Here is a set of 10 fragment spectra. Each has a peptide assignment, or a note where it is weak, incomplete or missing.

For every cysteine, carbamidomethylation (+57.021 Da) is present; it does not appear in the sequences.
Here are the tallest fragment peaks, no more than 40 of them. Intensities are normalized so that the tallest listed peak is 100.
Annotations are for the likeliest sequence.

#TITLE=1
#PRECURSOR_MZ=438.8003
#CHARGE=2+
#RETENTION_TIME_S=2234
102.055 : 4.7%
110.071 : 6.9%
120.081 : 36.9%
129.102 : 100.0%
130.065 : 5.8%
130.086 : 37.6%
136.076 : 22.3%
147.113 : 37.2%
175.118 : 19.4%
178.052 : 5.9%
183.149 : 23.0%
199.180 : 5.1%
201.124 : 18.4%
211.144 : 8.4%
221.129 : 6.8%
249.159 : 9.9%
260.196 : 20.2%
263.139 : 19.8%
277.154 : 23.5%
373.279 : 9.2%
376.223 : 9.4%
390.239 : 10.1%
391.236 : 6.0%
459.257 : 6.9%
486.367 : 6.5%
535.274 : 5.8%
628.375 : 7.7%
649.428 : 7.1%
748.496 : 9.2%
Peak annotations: y1 +K 147.113, y2 +L 260.196, y3 +L 373.279, y4 +L 486.367, y5 +Y 649.428, y6 +V 748.496, b3 +KVY 391.236, y1-H2O 129.102, y1-NH3 130.086, b2-NH3 211.144, int. VYL 376.223, int. YLL 390.239, imm. Y 136.076
Potential peptides:
- KVYLLLK - confident

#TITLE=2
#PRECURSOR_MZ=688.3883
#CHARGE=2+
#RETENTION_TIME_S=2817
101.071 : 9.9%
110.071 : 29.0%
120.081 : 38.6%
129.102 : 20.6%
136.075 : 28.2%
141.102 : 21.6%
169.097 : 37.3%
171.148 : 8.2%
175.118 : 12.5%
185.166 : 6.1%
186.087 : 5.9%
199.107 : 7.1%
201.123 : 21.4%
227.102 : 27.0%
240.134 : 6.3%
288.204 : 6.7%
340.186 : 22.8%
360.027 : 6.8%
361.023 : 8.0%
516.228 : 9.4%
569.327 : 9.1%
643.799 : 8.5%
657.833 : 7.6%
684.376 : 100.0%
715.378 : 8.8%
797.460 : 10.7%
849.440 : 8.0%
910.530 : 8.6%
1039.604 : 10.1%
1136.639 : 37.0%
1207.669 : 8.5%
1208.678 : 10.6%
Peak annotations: y1 +R 175.118, y7 684.376, y8 +L 797.460, y11 +PEL 1136.639, y12 +A 1207.669, b2 +AP 169.097, b3 +A 240.134, a2 141.102, int. AN 186.087, int. PE-CO 199.107, int. PE 227.102, int. PEL 340.186, y12 13C 1208.678
Potential peptides:
- APAPELLPANVAGR - confident

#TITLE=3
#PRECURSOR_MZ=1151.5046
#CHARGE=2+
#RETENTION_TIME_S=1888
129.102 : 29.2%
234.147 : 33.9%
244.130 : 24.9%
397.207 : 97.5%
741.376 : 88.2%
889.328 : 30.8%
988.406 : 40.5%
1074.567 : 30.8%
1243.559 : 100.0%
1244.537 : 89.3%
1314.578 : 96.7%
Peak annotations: y2 +SK 234.147, y3 +Y 397.207, y7 741.376, y12 1243.559, y13 +A 1314.578, b2 +DK 244.130, b7 889.328, b8 +V 988.406, y1-H2O 129.102
Potential peptides:
- DKEEEEEVAGGDCIGSTVYSK - fairly confident

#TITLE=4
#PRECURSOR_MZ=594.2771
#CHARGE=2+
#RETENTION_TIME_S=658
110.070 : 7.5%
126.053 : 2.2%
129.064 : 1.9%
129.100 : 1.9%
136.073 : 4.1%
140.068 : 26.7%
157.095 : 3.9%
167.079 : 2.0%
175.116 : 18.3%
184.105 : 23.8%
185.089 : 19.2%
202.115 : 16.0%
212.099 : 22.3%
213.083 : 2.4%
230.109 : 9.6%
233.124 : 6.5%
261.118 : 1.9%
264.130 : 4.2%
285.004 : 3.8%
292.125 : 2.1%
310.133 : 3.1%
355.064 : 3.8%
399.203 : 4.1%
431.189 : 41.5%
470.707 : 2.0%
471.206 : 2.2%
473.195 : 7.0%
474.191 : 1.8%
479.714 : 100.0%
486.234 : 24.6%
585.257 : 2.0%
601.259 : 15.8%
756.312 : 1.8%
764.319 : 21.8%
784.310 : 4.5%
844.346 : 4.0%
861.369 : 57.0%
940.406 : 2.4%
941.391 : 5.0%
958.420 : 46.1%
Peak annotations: y1 +R 175.116, y3 +SH 399.203, y4 +S 486.234, y5 +D 601.259, y6 +Y 764.319, y7 +P 861.369, y7²⁺ 431.189, y8 +P 958.420, y8²⁺ 479.714, b2 +QT 230.109, y5-H2O²⁺ 292.125, y7-NH3 844.346, y8-H2O 940.406, y8-NH3 941.391, y8-H2O²⁺ 470.707, y8-NH3²⁺ 471.206, b2-H2O 212.099, b2-NH3 213.083, b3-NH3 310.133, a2 202.115, precursor-H2O²⁺ 585.257, int. PY-CO 233.124, int. PY 261.118, int. PPYD 473.195, imm. H 110.070, imm. Y 136.073
Potential peptides:
- QTPPYDSSHR - confident

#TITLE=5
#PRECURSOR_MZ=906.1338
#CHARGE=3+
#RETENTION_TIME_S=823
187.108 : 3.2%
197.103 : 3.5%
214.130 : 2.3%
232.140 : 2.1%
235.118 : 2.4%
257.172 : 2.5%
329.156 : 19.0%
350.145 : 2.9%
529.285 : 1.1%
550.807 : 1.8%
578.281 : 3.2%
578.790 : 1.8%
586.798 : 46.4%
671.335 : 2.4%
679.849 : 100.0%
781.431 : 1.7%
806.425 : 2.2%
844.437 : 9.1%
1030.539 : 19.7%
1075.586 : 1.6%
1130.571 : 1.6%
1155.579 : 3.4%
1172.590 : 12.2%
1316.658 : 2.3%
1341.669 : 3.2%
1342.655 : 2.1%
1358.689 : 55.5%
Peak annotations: y3²⁺ +PEK 187.108, b12 1358.689, b12²⁺ 679.849, b19²⁺ 1030.539, b21²⁺ +FH 1172.590, b12-NH3 1341.669, b12-NH3²⁺ 671.335, int. HP 235.118
Potential peptides:
- TGNLETCLRLLSLGAQANFFHPEK - tentative

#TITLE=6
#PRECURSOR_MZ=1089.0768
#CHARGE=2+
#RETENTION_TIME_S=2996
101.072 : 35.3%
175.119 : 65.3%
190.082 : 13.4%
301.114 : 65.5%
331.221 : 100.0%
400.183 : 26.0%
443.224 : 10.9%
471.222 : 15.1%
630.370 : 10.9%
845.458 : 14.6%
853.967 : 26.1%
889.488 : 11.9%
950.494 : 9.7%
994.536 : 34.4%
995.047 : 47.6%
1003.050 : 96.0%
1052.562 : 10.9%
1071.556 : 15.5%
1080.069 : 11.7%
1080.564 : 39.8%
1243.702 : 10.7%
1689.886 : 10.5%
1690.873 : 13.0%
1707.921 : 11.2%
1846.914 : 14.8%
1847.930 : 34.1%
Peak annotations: y1 +R 175.119, y2 +R 331.221, y5 +ALD 630.370, y14²⁺ 853.967, y15²⁺ +A 889.488, y17²⁺ +QV 1003.050, b3 +GDQ 301.114, b4 +V 400.183, b5 +A 471.222, b10 1071.556, b17 1846.914, y14-NH3²⁺ 845.458, y17-NH3²⁺ 994.536, a5 443.224, precursor-H2O²⁺ 1080.069, precursor-NH3²⁺ 1080.564, imm. Q 101.072
Potential peptides:
- GDQVAPVLYQPHLEALDRR - fairly confident

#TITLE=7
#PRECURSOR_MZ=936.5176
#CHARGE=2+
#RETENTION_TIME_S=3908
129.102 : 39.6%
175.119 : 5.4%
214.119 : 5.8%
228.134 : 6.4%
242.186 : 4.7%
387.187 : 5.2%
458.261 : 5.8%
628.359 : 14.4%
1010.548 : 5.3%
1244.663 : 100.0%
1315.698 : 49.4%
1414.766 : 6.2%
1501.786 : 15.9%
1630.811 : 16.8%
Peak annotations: y1 +R 175.119, y11 1244.663, y12 +A 1315.698, y13 +V 1414.766, y14 +S 1501.786, b2 +LK 242.186, b4 +ES 458.261, b6 +VA 628.359, int. ESVA 387.187
Potential peptides:
- LKESVAPVLSVLTECAR - fairly confident

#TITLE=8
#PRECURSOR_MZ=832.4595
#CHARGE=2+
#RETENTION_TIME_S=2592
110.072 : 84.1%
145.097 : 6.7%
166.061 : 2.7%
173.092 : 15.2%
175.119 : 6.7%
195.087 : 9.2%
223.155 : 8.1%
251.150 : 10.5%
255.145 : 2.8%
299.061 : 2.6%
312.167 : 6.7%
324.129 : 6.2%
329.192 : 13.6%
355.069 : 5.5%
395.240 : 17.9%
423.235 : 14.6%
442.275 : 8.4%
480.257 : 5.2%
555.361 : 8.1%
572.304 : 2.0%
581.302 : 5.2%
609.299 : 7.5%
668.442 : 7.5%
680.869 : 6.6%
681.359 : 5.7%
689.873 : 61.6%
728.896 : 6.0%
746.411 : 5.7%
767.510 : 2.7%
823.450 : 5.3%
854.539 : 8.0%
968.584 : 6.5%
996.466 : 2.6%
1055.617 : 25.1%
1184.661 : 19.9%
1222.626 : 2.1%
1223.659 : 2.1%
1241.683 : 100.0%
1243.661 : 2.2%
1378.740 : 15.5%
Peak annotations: y1 +R 175.119, y3 +GP 329.192, y4 +I 442.275, y5 +I 555.361, y6 +L 668.442, y7 +V 767.510, y8 +S 854.539, y9 +N 968.584, y10 +S 1055.617, y11 +E 1184.661, y12 +G 1241.683, y13 +H 1378.740, y13²⁺ 689.873, y14²⁺ +L 746.411, b2 +TA 173.092, b4 +LH 423.235, b5 +G 480.257, b6 +E 609.299, b10 996.466, b12 +LI 1222.626, y2-NH3 255.145, y3-NH3 312.167, y12-H2O 1223.659, y13-H2O²⁺ 680.869, y13-NH3²⁺ 681.359, a2 145.097, a4 395.240, a6 581.302, precursor-H2O²⁺ 823.450, int. HG 195.087, int. LH-CO 223.155, int. LH 251.150, int. HGE 324.129, imm. H 110.072
Potential peptides:
- TALHGESNSVLIIGPR - confident

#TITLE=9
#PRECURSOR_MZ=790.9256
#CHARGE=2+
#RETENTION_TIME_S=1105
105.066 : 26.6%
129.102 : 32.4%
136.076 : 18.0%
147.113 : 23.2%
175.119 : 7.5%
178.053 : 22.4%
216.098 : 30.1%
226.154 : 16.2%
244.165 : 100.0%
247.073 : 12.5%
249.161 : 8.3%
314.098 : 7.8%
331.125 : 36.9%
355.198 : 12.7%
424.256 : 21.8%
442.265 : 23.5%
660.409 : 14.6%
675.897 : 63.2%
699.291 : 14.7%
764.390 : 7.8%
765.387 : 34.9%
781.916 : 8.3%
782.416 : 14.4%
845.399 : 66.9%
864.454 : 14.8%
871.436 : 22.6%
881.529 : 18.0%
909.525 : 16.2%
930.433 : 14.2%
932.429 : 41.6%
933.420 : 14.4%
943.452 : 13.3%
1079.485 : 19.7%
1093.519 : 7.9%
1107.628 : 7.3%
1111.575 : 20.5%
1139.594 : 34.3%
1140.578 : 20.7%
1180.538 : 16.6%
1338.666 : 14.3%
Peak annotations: y1 +K 147.113, y2 +P 244.165, y4 +PT 442.265, y12²⁺ 675.897, y1-H2O 129.102, y2-H2O 226.154, y4-H2O 424.256, precursor-H2O²⁺ 781.916, precursor-NH3²⁺ 782.416, imm. Y 136.076
Potential peptides:
- DDPYRPAKPVPTPK - fairly confident

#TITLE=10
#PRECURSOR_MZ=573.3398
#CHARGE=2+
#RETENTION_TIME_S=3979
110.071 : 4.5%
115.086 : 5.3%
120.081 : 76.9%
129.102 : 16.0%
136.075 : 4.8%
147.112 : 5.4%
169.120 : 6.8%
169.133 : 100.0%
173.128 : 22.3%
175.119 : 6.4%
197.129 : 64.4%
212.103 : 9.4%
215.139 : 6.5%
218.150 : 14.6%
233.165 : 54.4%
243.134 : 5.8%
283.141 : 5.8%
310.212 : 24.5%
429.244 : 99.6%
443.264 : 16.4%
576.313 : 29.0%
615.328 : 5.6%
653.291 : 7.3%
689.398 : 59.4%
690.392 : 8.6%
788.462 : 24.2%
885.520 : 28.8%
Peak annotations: y1 +K 147.112, y2 +A 218.150, y4 +PN 429.244, y5 +F 576.313, y6 +L 689.398, y7 +V 788.462, y8 +P 885.520, y8²⁺ 443.264, y1-H2O 129.102, a2 233.165, int. PV-CO 169.133, int. PV 197.129, int. PN 212.103, int. PNA 283.141, int. IPV 310.212, imm. F 120.081
Potential peptides:
- FIPVLFPNAK - confident

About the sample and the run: Organism(s): Homo sapiens. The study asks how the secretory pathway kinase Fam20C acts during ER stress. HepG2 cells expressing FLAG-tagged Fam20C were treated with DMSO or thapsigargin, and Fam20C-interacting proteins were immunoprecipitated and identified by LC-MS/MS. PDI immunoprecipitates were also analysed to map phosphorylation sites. Recorded for this sample: strain: HepG2; material: cells; genotype: FLAG-tagged Fam20C overexpression; extract: anti-FLAG immunoprecipitation, in-gel digest. Protease: trypsin. Precursors were fragmented using HCD; instrument: Q Exactive.